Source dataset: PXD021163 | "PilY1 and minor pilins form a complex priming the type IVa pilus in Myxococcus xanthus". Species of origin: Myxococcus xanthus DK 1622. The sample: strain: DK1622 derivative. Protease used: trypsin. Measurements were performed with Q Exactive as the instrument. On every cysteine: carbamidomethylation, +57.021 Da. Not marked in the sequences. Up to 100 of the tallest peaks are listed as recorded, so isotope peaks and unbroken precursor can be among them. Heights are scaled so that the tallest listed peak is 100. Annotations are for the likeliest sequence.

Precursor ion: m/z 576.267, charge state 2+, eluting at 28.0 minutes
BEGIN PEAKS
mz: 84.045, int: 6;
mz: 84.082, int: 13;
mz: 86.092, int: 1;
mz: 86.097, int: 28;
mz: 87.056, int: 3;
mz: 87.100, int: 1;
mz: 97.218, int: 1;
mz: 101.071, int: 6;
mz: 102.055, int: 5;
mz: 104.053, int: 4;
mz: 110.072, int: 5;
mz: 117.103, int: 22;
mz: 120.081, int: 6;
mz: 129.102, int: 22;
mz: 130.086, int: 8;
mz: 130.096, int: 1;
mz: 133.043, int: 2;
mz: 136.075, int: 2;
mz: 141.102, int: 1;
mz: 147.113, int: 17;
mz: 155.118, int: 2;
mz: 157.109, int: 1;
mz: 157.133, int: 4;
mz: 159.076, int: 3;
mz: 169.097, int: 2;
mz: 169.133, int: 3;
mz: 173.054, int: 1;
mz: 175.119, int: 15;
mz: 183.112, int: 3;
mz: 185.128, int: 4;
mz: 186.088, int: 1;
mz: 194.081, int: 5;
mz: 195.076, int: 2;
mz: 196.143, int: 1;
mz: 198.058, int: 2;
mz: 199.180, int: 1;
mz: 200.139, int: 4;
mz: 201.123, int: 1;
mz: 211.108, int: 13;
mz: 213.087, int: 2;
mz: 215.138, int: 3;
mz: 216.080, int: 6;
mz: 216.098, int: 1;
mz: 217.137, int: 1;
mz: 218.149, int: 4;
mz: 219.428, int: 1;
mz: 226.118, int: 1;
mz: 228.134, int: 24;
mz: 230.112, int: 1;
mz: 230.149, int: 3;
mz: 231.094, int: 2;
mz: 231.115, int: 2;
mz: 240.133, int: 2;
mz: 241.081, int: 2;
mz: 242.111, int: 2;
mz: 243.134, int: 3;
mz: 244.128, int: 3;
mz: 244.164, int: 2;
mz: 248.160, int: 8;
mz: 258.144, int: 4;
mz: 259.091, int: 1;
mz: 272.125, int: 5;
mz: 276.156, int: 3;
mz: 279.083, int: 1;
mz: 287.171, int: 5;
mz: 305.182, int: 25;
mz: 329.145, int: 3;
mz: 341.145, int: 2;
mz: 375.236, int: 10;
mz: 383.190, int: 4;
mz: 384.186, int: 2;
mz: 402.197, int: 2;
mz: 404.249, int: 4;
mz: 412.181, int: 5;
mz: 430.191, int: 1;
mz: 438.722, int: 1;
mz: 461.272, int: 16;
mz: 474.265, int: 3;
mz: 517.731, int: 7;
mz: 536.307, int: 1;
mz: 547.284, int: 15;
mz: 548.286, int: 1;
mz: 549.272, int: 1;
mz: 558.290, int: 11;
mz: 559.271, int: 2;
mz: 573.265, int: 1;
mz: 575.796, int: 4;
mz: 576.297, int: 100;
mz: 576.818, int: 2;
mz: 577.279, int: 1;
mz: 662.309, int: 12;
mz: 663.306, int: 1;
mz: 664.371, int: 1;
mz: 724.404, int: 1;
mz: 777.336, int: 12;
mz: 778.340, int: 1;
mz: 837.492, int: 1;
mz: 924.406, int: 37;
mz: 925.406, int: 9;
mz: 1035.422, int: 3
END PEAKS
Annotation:
84.05	imm(Q-NH3)
101.07	imm(Q)
120.08	imm(F)
157.11	y1-H2O+
175.12	y1+
200.14	a2+
211.11	b2-NH3+
228.13	b2+
375.24	y3+
517.73	y9-H2O++
547.28	y5+
548.29	y5+ isotope
662.31	y6+
777.34	y7+
778.34	y7+ isotope
924.41	y8+
925.41	y8+ isotope
Suggested sequence: VQFDDGDTVR
Posterior probability: 90%
Also possible: nothing close
Mods: none | Chemical formula: C48H74N14O19 | Monoisotopic mass: 1150.5255 Da | Matched intensity: 29% | Cleavages seen: 6 of 9 | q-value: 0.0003 | From protein: Transcription termination/antitermination protein NusG (nusG, Q1D7U8) | Location: 123-132 | Organism: Myxococcus xanthus